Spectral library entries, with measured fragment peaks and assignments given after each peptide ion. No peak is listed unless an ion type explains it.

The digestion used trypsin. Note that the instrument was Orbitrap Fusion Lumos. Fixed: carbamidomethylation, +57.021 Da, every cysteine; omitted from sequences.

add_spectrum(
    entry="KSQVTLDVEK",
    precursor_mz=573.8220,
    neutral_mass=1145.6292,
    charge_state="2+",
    peaks=[(101.11, 0.054, "a1"), (129.10, 1.000, "y1-H2O"), (130.09, 0.210, "y1-NH3"), (147.11, 0.401, "y1"), (216.13, 0.048, "b2"), (258.14, 0.175, "y2-H2O"), (276.16, 0.175, "y2"), (315.17, 0.065, "int SQV"), (330.17, 0.050, "int TLD"), (375.22, 0.191, "y3"), (429.23, 0.067, "int VTLD"), (443.26, 0.072, "b4"), (490.25, 0.108, "y4"), (544.31, 0.046, "b5"), (565.31, 0.166, "p-NH3^2"), (603.33, 0.076, "y5"), (657.39, 0.062, "b6"), (704.38, 0.327, "y6"), (772.42, 0.314, "b7"), (803.45, 0.249, "y7"), (871.48, 0.140, "b8"), (913.50, 0.045, "y8-H2O"), (914.49, 0.106, "y8-NH3"), (931.51, 0.182, "y8"), (1018.54, 0.639, "y9")]
)
Chance of being right: 99%

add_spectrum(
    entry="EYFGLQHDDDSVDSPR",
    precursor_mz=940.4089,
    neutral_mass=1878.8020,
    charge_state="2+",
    peaks=[(101.07, 0.030, "immonium Q"), (110.07, 0.109, "immonium H"), (120.08, 0.292, "immonium F"), (136.08, 0.079, "immonium Y"), (158.09, 0.043, "y1-NH3"), (175.12, 0.167, "y1"), (205.10, 0.054, "int FG"), (253.09, 0.052, "int HD"), (255.15, 0.138, "y2-NH3"), (265.12, 0.442, "a2"), (272.17, 0.128, "y2"), (293.11, 0.186, "b2"), (318.18, 0.052, "int FGL"), (359.20, 0.811, "y3"), (368.16, 0.044, "int YFG"), (422.17, 0.213, "b3-H2O"), (446.24, 0.041, "int FGLQ"), (474.23, 0.096, "y4"), (479.19, 0.175, "b4-H2O"), (497.20, 0.079, "b4"), (573.30, 0.053, "y5"), (642.32, 0.039, "y6-H2O"), (660.33, 0.509, "y6"), (720.82, 0.105, "y13^2"), (721.32, 0.053, "b6-NH3"), (775.35, 0.299, "y7"), (890.38, 0.332, "y8"), (1005.41, 0.546, "y9"), (1124.45, 0.068, "y10-H2O"), (1142.47, 1.000, "y10"), (1252.51, 0.207, "y11-H2O"), (1253.51, 0.246, "y11-NH3"), (1270.53, 0.133, "y11"), (1440.64, 0.096, "y13"), (1587.70, 0.159, "y14")]
)
Chance of being right: 99%

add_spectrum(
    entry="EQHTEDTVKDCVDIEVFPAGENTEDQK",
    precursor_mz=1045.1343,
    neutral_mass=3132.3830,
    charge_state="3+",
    peaks=[(110.07, 0.112, "immonium H"), (120.08, 0.041, "immonium F"), (129.07, 0.037, "int AG"), (129.10, 0.076, "y1-H2O"), (141.10, 0.033, "int PA-CO"), (169.10, 0.042, "int PA"), (201.12, 0.078, "int TV"), (229.12, 0.055, "int DI"), (257.16, 0.038, "y2-H2O"), (258.14, 0.066, "y2-NH3"), (275.17, 0.072, "y2"), (276.06, 0.064, "int DC"), (355.16, 0.083, "int PAGE"), (358.16, 0.034, "int DIE"), (375.13, 0.074, "int DCV"), (377.16, 0.096, "b3-H2O"), (390.20, 0.041, "y3"), (395.17, 0.142, "b3"), (478.20, 0.055, "b4-H2O"), (483.18, 0.039, "int HTED"), (490.16, 0.051, "int DCVD"), (607.25, 0.034, "b5-H2O"), (620.29, 0.079, "y5"), (625.26, 0.051, "b5"), (722.27, 0.067, "b6-H2O"), (734.33, 0.114, "y6"), (740.28, 0.048, "b6"), (823.32, 0.104, "b7-H2O"), (920.39, 0.201, "y8"), (922.39, 0.243, "b8-H2O"), (940.40, 0.164, "b8"), (991.43, 0.131, "y9"), (1070.47, 0.043, "y10-H2O"), (1071.46, 0.084, "y10-NH3"), (1088.48, 1.000, "y10"), (1165.52, 0.050, "b10-H2O"), (1235.55, 0.317, "y11"), (1334.62, 0.061, "y12"), (1539.63, 0.152, "b13-H2O")]
)
Chance of being right: 99%

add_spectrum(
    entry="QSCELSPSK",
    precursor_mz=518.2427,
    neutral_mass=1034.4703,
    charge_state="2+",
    peaks=[(101.07, 0.077, "a1"), (102.05, 0.064, "immonium E"), (129.10, 0.272, "y1-H2O"), (130.09, 0.113, "y1-NH3"), (133.04, 0.225, "immonium C(cam)"), (147.11, 0.242, "y1"), (157.10, 0.057, "int SP-CO"), (185.09, 0.101, "int SP"), (188.10, 0.078, "a2"), (198.09, 0.110, "b2-H2O"), (199.07, 0.246, "b2-NH3"), (216.10, 0.071, "b2"), (216.13, 0.074, "y2-H2O"), (234.14, 0.282, "y2"), (290.08, 0.213, "int CE"), (313.19, 0.102, "y3-H2O"), (331.20, 1.000, "y3"), (358.12, 0.045, "b3-H2O"), (359.10, 0.204, "b3-NH3"), (400.22, 0.077, "y4-H2O"), (418.23, 0.723, "y4"), (487.16, 0.119, "b4-H2O"), (488.14, 0.234, "b4-NH3"), (513.30, 0.057, "y5-H2O"), (531.31, 0.386, "y5"), (600.24, 0.149, "b5-H2O"), (642.35, 0.159, "y6-H2O"), (660.36, 0.311, "y6"), (687.27, 0.249, "b6-H2O"), (802.38, 0.110, "y7-H2O"), (820.39, 0.374, "y7"), (871.36, 0.064, "b8-H2O"), (907.42, 0.171, "y8")]
)
Chance of being right: 99%